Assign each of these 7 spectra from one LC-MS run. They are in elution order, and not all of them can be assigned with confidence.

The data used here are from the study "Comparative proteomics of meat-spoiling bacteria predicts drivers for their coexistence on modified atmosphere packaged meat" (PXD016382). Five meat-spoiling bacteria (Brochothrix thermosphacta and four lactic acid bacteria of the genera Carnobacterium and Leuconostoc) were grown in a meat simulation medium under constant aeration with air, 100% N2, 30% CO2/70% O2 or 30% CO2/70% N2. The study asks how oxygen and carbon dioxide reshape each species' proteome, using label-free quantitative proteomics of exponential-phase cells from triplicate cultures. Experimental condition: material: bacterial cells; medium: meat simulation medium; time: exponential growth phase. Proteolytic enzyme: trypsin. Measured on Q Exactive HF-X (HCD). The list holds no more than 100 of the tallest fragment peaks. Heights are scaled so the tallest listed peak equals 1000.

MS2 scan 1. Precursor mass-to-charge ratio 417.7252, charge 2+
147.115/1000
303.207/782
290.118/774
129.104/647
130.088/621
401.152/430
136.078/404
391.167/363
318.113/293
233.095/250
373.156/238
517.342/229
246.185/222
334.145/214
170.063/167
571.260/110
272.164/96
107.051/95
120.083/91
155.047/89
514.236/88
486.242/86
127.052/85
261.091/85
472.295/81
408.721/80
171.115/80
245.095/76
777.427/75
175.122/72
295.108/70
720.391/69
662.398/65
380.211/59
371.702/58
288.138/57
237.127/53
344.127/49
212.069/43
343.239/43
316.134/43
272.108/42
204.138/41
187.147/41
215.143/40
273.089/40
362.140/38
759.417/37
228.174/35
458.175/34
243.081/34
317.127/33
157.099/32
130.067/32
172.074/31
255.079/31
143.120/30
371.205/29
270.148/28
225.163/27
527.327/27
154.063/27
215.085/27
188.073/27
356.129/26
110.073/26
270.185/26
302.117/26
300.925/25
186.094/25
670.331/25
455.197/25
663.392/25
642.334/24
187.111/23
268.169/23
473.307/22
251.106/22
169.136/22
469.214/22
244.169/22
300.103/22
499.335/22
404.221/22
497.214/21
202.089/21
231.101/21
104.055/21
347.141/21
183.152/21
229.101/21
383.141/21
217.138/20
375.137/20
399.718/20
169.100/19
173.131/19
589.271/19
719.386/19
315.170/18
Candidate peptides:
1. GN[Ammonia-loss]YTLGVK - 70%
Peak labels: {"127.052": "a(2)", "129.104": "y(1)-H2O", "130.088": "y(1)-NH3", "136.078": "Y immonium", "143.120": "int(LG-CO)", "147.115": "y(1)", "155.047": "b(2)", "157.099": "int(GV)", "171.115": "int(LG)", "187.147": "int(TL-CO)", "215.143": "int(TL)", "228.174": "y(2)-H2O", "233.095": "int(N[Ammonia-loss]Y-CO)", "246.185": "y(2)", "261.091": "int(N[Ammonia-loss]Y)", "270.185": "int(LGV)", "272.164": "int(TLG)", "290.118": "a(3)", "300.103": "b(3)-H2O", "303.207": "y(3)", "318.113": "b(3)", "344.127": "int(N[Ammonia-loss]YT-H2O)", "362.140": "int(N[Ammonia-loss]YT)", "380.211": "y(7)-H2O^2+", "401.152": "b(4)-H2O", "408.721": "precursor-H2O^2+", "499.335": "y(5)-H2O", "514.236": "b(5)-H2O", "517.342": "y(5)", "571.260": "b(6)-H2O", "589.271": "b(6)", "662.398": "y(6)-H2O", "670.331": "b(7)-H2O", "759.417": "y(7)-H2O", "777.427": "y(7)"}

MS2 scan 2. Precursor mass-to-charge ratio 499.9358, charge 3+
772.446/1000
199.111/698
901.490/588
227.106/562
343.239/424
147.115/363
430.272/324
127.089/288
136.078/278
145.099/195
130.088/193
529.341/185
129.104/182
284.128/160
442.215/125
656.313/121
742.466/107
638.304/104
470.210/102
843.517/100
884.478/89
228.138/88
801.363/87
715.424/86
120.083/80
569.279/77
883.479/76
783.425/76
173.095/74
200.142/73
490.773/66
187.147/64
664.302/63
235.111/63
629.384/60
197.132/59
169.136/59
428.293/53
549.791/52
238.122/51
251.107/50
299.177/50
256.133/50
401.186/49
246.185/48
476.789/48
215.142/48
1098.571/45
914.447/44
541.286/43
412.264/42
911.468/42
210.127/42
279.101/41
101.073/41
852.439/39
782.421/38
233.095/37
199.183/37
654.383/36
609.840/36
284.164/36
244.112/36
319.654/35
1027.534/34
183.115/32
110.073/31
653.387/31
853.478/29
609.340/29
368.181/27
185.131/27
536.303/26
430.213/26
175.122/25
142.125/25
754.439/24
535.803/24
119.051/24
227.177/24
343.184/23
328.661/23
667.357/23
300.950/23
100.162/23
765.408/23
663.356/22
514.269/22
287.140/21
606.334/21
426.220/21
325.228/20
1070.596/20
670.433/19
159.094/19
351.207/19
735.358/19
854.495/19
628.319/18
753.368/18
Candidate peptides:
1. TANIALIHYAD[Dehydrated]GEK - 60%
2. TANIALIHYADGE[Dehydrated]K - 25%
Same sequence; the site is what is uncertain.
Peak labels (first sequence): {"110.073": "H immonium", "129.104": "y(1)-H2O", "130.088": "y(1)-NH3", "136.078": "Y immonium", "145.099": "a(2)", "147.115": "y(1)", "173.095": "b(2)", "287.140": "b(3)", "401.186": "y(7)^2+", "490.773": "b(9)-NH3^2+", "514.269": "y(9)^2+", "549.791": "y(10)^2+", "606.334": "y(11)^2+", "663.356": "y(12)^2+", "664.302": "y(6)", "801.363": "y(7)", "914.447": "y(8)", "1027.534": "y(9)", "1098.571": "y(10)"}

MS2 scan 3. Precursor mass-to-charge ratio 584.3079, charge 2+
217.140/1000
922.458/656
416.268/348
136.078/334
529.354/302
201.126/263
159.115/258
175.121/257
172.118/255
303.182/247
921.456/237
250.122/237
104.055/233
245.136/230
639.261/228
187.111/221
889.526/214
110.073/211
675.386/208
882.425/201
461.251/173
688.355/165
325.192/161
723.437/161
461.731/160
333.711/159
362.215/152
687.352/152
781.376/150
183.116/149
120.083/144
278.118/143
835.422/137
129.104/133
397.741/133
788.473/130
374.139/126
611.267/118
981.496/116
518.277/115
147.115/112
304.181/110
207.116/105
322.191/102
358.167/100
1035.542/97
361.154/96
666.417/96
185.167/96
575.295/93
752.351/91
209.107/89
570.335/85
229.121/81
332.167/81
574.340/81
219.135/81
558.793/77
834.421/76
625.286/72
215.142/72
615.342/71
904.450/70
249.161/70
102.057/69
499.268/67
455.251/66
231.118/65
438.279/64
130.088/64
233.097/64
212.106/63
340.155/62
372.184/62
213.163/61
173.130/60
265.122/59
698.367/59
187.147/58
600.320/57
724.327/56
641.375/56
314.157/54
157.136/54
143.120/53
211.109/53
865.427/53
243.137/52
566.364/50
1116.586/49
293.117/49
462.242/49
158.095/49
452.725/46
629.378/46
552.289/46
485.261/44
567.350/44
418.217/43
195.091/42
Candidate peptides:
1. [Glu->pyro-Glu]-EFDAGHILGAR - 75%
Peak labels: {"102.057": "E immonium", "110.073": "H immonium", "120.083": "F immonium", "158.095": "y(1)-NH3", "175.121": "y(1)", "231.118": "a(2)", "303.182": "y(3)", "333.711": "y(6)^2+", "374.139": "b(3)", "397.741": "y(8)^2+", "416.268": "y(4)", "452.725": "b(9)-H2O^2+", "455.251": "y(9)^2+", "461.731": "b(9)^2+", "529.354": "y(5)", "611.267": "a(6)", "639.261": "b(6)", "666.417": "y(6)", "723.437": "y(7)", "752.351": "b(7)", "865.427": "b(8)", "904.450": "b(9)-H2O", "922.458": "b(9)"}

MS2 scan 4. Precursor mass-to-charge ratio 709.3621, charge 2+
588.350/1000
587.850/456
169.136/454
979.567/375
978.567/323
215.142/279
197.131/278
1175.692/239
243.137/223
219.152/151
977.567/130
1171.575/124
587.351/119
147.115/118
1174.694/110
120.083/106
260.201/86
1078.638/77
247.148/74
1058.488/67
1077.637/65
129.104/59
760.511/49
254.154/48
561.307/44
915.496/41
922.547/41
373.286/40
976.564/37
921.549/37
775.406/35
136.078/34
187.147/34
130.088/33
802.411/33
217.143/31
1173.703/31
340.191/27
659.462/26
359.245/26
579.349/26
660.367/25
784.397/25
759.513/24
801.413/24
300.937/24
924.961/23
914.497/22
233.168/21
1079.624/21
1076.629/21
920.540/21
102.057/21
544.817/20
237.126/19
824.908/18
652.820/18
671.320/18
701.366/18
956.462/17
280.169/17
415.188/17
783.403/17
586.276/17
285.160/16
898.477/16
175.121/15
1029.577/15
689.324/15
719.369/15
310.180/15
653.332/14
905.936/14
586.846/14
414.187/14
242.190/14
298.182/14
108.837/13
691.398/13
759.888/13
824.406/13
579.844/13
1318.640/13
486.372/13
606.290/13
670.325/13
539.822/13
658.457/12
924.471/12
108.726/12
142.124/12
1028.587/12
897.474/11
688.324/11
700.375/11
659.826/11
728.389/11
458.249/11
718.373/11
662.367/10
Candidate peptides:
1. VFLN[Ammonia-loss]GEDVSDAIR - 35%
Peak labels: {"102.057": "E immonium", "120.083": "F immonium", "175.121": "y(1)", "219.152": "a(2)", "247.148": "b(2)", "359.245": "y(3)", "561.307": "y(5)", "659.826": "y(12)^2+", "775.406": "y(7)", "1058.488": "y(10)", "1171.575": "y(11)", "1318.640": "y(12)"}

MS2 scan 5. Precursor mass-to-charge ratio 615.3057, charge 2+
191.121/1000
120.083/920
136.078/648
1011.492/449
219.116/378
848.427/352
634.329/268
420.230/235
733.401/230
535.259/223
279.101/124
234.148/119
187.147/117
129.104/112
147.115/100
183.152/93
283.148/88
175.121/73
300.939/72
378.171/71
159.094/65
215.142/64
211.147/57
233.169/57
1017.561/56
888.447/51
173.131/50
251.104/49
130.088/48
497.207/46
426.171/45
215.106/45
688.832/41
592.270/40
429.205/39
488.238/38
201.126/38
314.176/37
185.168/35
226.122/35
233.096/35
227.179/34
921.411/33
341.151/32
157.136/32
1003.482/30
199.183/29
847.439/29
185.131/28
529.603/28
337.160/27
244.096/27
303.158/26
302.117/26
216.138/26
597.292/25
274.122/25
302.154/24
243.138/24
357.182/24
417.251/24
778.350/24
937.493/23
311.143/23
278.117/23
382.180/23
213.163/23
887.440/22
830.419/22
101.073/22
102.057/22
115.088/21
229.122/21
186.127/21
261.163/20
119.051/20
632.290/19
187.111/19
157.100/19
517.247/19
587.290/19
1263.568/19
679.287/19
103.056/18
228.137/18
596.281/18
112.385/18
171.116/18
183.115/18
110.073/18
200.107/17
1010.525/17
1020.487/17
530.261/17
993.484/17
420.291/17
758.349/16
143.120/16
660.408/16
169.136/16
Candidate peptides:
1. AFYN[Deamidated]VVDWSK - 99%
Peak labels: {"120.083": "F immonium", "129.104": "y(1)-H2O", "130.088": "y(1)-NH3", "136.078": "Y immonium", "147.115": "y(1)", "159.094": "W immonium", "187.111": "int(N[Deamidated]V-CO)", "191.121": "a(2)", "215.106": "int(N[Deamidated]V)", "216.138": "y(2)-H2O", "219.116": "b(2)", "234.148": "y(2)", "251.104": "int(YN[Deamidated]-CO)", "274.122": "int(WS)", "279.101": "int(YN[Deamidated])", "283.148": "int(FY-CO)", "302.117": "int(DW)", "311.143": "int(FY)", "314.176": "int(N[Deamidated]VV)", "378.171": "int(YN[Deamidated]V)", "382.180": "b(3)", "420.230": "y(3)", "426.171": "int(FYN[Deamidated])", "429.205": "int(N[Deamidated]VVD)", "497.207": "b(4)", "517.247": "y(4)-H2O", "535.259": "y(4)", "596.281": "b(5)", "634.329": "y(5)", "733.401": "y(6)", "830.419": "y(7)-H2O", "848.427": "y(7)", "993.484": "y(8)-H2O", "1011.492": "y(8)"}

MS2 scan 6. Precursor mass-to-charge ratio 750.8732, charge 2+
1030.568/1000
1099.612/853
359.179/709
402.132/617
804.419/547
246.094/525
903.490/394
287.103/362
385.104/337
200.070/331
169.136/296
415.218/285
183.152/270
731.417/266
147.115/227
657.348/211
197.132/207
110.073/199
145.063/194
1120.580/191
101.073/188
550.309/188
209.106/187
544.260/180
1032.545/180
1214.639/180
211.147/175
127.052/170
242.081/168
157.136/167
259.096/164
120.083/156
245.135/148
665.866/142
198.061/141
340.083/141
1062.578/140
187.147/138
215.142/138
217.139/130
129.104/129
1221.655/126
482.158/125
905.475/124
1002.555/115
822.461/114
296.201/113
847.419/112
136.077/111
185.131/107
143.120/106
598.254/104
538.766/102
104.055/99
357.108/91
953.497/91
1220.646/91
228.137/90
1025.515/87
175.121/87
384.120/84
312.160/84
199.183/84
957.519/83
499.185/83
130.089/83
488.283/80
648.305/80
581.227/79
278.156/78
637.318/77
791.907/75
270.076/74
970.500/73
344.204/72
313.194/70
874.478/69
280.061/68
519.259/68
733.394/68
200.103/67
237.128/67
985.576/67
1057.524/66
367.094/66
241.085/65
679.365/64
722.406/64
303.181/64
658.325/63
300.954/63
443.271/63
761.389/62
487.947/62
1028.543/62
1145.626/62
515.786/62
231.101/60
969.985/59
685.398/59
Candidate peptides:
1. [Carbamidomethyl]-DNDPVVFLEHMK - 35%
Peak labels: {"104.055": "M immonium", "110.073": "H immonium", "120.083": "F immonium", "129.104": "y(1)-H2O", "130.089": "y(1)-NH3", "145.063": "a(1)", "147.115": "y(1)", "270.076": "b(2)-NH3", "278.156": "y(2)", "287.103": "b(2)", "296.201": "int(PVV)", "312.160": "int(DPV)", "384.120": "b(3)-H2O", "385.104": "b(3)-NH3", "402.132": "b(3)", "415.218": "y(3)", "443.271": "int(PVVF)", "482.158": "b(4)-NH3", "499.185": "b(4)", "544.260": "y(4)", "550.309": "y(9)^2+", "581.227": "b(5)-NH3", "598.254": "b(5)", "657.348": "y(5)", "685.398": "int(PVVFLE)", "804.419": "y(6)", "903.490": "y(7)", "1002.555": "y(8)", "1099.612": "y(9)", "1214.639": "y(10)"}

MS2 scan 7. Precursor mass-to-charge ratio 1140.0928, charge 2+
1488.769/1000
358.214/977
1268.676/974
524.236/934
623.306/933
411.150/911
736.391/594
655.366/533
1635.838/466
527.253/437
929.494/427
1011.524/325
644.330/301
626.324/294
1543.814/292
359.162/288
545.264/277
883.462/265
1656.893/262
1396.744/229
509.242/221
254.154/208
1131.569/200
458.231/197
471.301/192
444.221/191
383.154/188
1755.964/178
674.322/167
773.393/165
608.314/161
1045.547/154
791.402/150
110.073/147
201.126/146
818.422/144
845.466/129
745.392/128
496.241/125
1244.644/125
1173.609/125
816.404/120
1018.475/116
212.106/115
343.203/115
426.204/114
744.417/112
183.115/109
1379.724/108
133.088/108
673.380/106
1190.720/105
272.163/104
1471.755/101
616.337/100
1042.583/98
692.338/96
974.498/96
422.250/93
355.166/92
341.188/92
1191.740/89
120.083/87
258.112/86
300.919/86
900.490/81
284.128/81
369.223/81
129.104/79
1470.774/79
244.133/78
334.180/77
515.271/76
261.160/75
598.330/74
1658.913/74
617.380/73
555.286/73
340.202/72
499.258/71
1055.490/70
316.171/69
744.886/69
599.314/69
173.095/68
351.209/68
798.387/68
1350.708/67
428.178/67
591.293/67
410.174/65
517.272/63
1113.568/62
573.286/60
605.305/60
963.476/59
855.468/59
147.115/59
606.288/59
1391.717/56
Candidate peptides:
1. VTAADSVFPFAQAETAW[Oxidation]LPNK - 75%
Peak labels: {"120.083": "F immonium", "129.104": "y(1)-H2O", "147.115": "y(1)", "183.115": "b(2)-H2O", "201.126": "b(2)", "244.133": "y(2)-NH3", "254.154": "b(3)-H2O", "258.112": "int(AAD)", "261.160": "y(2)", "272.163": "b(3)", "316.171": "int(PFA)", "334.180": "int(SVF)", "340.202": "y(3)-H2O", "341.188": "y(3)-NH3", "343.203": "b(4)", "358.214": "y(3)", "359.162": "int(TAAD)", "458.231": "b(5)", "471.301": "y(4)", "515.271": "int(PFAQA)", "517.272": "a(6)", "527.253": "b(6)-H2O", "545.264": "b(6)", "616.337": "a(7)", "626.324": "b(7)-H2O", "644.330": "b(7)", "673.380": "y(5)", "744.417": "y(6)", "744.886": "y(13)^2+", "773.393": "b(8)-H2O", "791.402": "b(8)", "818.422": "y(14)^2+", "845.466": "y(7)", "1045.547": "y(9)", "1131.569": "precursor-NH3^2+", "1173.609": "y(10)", "1244.644": "y(11)", "1391.717": "y(12)", "1471.755": "y(13)-NH3", "1488.769": "y(13)", "1635.838": "y(14)"}